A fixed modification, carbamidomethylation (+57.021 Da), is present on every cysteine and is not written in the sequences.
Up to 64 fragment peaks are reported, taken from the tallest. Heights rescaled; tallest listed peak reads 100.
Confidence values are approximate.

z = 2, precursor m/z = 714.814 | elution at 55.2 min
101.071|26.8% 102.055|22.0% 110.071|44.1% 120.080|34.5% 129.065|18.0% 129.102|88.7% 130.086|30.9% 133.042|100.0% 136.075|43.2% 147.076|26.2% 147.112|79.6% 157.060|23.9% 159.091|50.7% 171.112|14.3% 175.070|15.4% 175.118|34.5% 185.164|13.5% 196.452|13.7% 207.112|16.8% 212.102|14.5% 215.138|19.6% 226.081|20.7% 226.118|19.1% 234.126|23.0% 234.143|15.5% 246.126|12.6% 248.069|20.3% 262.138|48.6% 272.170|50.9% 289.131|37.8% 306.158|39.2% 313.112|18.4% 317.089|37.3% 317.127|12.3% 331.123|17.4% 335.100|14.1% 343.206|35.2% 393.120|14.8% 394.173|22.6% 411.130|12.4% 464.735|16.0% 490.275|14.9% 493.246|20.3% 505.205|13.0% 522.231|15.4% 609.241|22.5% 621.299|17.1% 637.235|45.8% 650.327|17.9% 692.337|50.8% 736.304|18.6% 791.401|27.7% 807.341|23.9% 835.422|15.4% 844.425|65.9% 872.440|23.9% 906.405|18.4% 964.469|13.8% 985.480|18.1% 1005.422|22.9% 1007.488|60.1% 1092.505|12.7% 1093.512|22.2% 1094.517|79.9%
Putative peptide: SSCSYEPQFAPR 99%
Modifications: only the fixed ones
Calculated monoisotopic mass: 1427.6140 Da
Matched intensity: 38%
Bonds covered: 8 of 11
Protein match: IkappaB kinase (IKBKB, A0A671YHB7)
Location: 394-405
Precursor neutral mass: 1427.613 Da
Stretches of unproven order: E6-Q8
Fragment ions:
175.118,y1
272.170,y2
343.206,y3
490.275,y4
844.425,y7
1007.488,y8
1094.517,y9
175.070,b2
335.100,b3
157.060,b2-H2O
317.089,b3-H2O
147.076,a2
393.120,int. CSY-H2O
411.130,int. CSY
101.071,Imm-Q
102.055,Imm-E
120.080,Imm-F
133.042,Imm-C(cam)
136.075,Imm-Y

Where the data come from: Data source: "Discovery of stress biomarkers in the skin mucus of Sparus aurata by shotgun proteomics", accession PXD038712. The sample was prepared from Sparus aurata. The sample: material: skin mucus; treatment: repeated net-handling. Protein cleavage by trypsin. Instrument | Q Exactive.